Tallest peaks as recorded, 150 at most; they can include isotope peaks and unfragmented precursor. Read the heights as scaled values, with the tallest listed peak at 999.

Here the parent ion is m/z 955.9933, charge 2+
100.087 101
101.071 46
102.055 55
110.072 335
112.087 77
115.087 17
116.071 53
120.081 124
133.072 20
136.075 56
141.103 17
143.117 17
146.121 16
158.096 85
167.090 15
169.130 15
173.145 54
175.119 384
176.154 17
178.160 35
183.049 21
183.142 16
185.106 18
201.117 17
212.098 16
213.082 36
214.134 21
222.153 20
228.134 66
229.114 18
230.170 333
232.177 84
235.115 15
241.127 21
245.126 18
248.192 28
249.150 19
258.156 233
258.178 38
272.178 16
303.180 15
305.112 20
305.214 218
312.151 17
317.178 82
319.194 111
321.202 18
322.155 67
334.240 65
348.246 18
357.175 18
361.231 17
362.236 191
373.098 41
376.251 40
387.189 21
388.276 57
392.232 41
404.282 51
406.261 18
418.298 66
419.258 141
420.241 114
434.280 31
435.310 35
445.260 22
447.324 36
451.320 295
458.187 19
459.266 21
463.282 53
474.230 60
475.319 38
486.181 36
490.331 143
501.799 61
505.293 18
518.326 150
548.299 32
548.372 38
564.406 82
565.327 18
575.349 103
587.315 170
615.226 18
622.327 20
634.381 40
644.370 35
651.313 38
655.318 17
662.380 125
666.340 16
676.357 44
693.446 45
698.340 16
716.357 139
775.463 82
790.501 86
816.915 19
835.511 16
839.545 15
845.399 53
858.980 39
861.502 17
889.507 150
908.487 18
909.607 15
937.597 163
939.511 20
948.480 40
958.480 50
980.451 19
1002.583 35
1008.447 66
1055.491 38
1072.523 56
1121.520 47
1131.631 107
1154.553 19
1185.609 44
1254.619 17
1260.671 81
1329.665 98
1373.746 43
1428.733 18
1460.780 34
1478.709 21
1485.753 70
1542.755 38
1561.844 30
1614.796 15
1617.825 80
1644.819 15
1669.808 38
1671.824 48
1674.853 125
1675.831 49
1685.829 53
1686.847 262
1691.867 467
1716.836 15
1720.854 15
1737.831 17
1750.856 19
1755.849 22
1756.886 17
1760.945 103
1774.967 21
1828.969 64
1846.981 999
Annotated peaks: y1 = 175.12, y2-CH4SO = 258.16, whole tag = 305.21, b1 = 362.24, y5-CH4SO = 587.32, b3 = 518.33, b7 = 889.51, a3 = 490.33, b2 = 419.26, y6-CH4SO = 716.36, b5 = 662.38, b9 = 1131.63, b4 = 575.35, y12-CH4SO = 1329.67, b6 = 775.46, b10 = 1260.67, immonium R-NH3 = 112.09, y14-CH4SO = 1485.75, y2 = 322.16, a1 = 334.24, y4-CH4SO = 474.23, y9-CH4SO = 1072.52, immonium E = 102.06, y7-CH4SO = 845.40, y8-CH4SO = 958.48, y10-CH4SO = 1185.61, a5 = 634.38, y5 = 651.31, b8 = 1002.58, b5-H2O = 644.37, b12 = 1460.78, y13-CH4SO = 1428.73, NLE internal = 357.18
Top candidate: (tmtpro)-GGVGSLNLEELSEM(ox)R, 99%
Modifications: a TMTpro tag on the N-terminus and oxidation on M14; Mass error: -1.0 ppm; Explained intensity: 33%; Backbone bonds with an ion: 13 of 14; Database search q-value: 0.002; Organism: Homo sapiens; Cleavage: one end was not made by the enzyme; Residues whose order the peaks leave open: L11-S12

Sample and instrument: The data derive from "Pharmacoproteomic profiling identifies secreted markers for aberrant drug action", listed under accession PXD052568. The origin of the sample is Homo sapiens. Proteolysis was carried out with trypsin.